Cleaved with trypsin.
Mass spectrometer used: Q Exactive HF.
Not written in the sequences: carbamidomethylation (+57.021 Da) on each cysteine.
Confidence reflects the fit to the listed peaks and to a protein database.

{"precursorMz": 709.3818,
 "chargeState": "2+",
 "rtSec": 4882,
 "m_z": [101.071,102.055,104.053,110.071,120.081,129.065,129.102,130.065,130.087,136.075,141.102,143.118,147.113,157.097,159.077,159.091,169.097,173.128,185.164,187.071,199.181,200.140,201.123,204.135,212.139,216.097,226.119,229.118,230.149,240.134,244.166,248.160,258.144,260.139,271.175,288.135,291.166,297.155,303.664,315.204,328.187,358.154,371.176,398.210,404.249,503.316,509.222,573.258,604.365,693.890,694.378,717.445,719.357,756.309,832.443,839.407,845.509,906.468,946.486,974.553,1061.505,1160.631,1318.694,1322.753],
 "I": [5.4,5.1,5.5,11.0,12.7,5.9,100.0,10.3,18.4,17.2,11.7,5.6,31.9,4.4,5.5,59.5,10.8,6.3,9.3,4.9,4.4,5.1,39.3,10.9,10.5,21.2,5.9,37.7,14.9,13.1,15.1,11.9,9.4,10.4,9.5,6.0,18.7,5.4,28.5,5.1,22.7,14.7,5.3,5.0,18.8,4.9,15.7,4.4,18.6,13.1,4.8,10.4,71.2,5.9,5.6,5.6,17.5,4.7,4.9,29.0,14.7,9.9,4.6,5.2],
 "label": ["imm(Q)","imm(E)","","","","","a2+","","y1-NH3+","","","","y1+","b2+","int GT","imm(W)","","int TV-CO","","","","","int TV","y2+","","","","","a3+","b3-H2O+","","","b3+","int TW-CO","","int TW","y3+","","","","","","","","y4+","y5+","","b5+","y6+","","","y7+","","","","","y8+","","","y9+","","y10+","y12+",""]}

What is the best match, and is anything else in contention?
VGTWEQLTVLSGK, probability 90%
Probable second peptide in the scan: NGWDNLPICMAK [z=2] - y4+ 509.222, y6+ 719.357, y7+ 832.443, y8+ 946.486, y9+ 1061.505